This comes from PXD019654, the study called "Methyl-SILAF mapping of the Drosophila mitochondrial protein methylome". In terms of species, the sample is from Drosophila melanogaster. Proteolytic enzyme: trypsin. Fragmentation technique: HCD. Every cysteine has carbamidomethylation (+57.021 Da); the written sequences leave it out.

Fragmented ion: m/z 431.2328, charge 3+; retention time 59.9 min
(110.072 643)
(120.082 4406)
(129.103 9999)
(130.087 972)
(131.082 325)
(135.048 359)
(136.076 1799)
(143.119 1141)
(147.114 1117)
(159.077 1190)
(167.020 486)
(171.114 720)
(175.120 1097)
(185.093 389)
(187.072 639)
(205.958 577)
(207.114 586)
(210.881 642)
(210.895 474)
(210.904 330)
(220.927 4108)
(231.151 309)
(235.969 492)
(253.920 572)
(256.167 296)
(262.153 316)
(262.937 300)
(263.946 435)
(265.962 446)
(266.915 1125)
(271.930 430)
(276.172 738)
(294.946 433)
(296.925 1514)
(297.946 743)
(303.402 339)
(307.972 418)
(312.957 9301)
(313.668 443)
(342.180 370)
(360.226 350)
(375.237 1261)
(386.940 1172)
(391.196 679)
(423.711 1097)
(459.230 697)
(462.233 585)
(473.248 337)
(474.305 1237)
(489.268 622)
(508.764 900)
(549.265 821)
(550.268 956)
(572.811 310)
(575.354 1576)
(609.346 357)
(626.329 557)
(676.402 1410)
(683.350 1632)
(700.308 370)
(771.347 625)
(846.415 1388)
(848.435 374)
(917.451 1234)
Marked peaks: 129.103 [y1-H2O+], 120.082 [immonium F], 136.076 [immonium Y], 683.350 [y6+], 846.415 [y7+], 375.237 [b3+], 917.451 [y8+], 147.114 [y1+], 423.711 [y7++], 130.087 [y1-NH3+], 508.764 [y9++], 276.172 [b2+], 459.230 [y8++], 110.072 [immonium H], 489.268 [y4+], 626.329 [y5+], 313.668 [y5++], 342.180 [y6++], 609.346 [b5+], 360.226 [y3+], 572.811 [y10++]
Match: FKVAYGHENVK
ID confidence: 99%
Intensity explained: 43%
Backbone bonds with an ion: 9 of 10
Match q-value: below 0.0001
Protein: Voltage-dependent anion-selective channel (porin, Q94920)
Protein positions: 113-123
Organism: Drosophila melanogaster
Order not fixed by the main ion series: N9-V10